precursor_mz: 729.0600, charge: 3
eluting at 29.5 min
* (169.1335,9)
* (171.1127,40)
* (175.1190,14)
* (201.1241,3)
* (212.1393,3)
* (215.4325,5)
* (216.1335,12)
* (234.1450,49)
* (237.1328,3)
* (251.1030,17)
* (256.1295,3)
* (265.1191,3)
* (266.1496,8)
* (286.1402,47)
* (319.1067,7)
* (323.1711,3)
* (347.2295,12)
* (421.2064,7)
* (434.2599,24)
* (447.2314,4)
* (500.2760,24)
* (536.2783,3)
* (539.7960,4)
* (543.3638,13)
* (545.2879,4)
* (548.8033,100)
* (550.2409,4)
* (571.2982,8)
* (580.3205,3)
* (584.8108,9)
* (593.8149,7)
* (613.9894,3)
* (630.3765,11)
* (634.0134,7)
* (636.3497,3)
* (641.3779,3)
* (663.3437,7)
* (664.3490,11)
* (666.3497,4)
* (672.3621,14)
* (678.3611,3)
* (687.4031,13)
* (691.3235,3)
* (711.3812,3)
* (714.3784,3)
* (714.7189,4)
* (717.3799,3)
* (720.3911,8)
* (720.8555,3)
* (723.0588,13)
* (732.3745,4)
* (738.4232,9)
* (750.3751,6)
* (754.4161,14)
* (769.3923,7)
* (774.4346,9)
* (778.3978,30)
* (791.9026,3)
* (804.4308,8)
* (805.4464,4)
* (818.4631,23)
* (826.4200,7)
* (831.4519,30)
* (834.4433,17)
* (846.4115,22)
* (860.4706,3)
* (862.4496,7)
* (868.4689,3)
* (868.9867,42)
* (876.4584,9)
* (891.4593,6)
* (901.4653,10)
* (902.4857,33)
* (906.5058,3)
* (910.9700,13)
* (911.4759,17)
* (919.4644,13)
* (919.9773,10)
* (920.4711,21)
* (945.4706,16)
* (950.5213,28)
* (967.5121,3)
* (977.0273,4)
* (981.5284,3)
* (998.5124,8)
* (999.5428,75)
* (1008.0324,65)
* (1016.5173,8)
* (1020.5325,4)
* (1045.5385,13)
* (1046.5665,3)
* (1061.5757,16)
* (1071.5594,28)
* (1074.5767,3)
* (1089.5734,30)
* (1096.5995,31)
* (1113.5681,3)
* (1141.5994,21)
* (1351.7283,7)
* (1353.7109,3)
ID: GIDYTKRPGTPPAGSGPVSLSK
Probability correct: 99%
Other contenders: none close
Calculated mass: 2184.1539 Da | Precursor mass error: +2.0 ppm | Source protein: Tellurium resistance protein terA (Partial) (terA, Q0RDE9) | Residues: 2-23 | Taxon: Frankia alni | Neutral mass: 2184.158 Da
Assigned peaks:
234.15: y2 +SK
347.23: y3 +L
434.26: y4 +S
630.38: y6 +PV
687.40: y7 +G
774.43: y8 +S
831.45: y9 +G
902.49: y10 +A
999.54: y11 +P
500.28: y11++
1096.60: y12 +P
548.80: y12++
1351.73: y15 +PGT
754.42: y16++ +R
818.46: y17++ +K
868.99: y18++ +T
950.52: y19++ +Y
634.01: y19+++
1008.03: y20++ +D
171.11: b2 +GI
286.14: b3 +D
834.44: b7
1089.57: b10 +PGT
545.29: b10++
593.81: b11++ +P
778.40: b16++
876.46: b18++ +PV
919.98: b19++ +S
216.13: y2-H2O
981.53: y11-H2O
539.80: y12-H2O++
860.47: y18-NH3++
1071.56: b10-H2O
536.28: b10-H2O++
584.81: b11-H2O++
769.39: b16-H2O++
910.97: b19-H2O++
967.51: b20-H2O++
1061.58: a10
723.06: parent-H2O+++
201.12: internal-SL
256.13: internal-PGT
265.12: internal-YT
266.15: internal-PPA
323.17: internal-PPAG
911.48: b19-H2O++ iso1
920.47: b19++ iso1

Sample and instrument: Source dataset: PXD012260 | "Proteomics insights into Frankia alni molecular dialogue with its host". The sample was sourced from Frankia alni ACN14a. Conditions of this sample: strain: ACN14a. The proteins underwent trypsin digestion. MS/MS acquired on Q Exactive.